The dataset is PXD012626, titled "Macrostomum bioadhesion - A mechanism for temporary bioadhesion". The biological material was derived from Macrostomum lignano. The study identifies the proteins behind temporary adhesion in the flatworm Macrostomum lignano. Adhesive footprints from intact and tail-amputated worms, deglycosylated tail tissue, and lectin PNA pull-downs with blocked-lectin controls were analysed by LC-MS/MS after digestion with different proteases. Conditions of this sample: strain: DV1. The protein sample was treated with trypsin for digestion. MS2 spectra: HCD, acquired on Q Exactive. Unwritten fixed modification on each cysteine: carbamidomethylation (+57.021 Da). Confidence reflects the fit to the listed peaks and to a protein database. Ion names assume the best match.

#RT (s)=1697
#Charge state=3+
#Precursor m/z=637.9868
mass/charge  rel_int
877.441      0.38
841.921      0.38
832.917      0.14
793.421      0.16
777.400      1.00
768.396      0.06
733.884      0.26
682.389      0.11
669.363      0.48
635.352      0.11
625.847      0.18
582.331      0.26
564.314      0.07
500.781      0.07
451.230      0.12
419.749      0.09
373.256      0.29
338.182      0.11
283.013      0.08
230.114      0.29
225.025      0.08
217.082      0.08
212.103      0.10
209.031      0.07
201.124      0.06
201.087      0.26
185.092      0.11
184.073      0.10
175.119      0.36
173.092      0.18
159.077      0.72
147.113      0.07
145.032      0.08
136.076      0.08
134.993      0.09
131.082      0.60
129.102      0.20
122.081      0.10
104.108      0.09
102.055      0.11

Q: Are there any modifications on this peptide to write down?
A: None.

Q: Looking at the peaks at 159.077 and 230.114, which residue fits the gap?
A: The observed gap, 71.037, agrees with the residue mass of alanine (A), 71.037.

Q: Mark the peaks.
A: 175.119 = y1; 373.256 = y3; 682.389 = y6; 419.749 = y7++; 582.331 = y10++; 625.847 = y11++; 669.363 = y12++; 733.884 = y13++; 777.400 = y14++; 841.921 = y15++; 877.441 = y16++; 159.077 = b2; 230.114 = b3; 768.396 = y14-H2O++; 832.917 = y15-H2O++; 212.103 = b3-H2O; 131.082 = a2; 173.092 = internal AE-CO; 185.092 = internal SP; 201.087 = internal AE; 217.082 = internal ES; 102.055 = immonium E

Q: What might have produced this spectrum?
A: SAAESESSPVERPPDVVR (99%)

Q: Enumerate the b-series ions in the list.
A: b2 and b3.

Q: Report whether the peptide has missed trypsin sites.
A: It has none.

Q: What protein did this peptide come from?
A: LIM zinc-binding domain-containing protein (A0A1I8J357), residues 680 to 697; it is shared, with other genes numbering 3.

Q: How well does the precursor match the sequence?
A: Theoretical m/z = 637.9851, thus error = +2.7 ppm.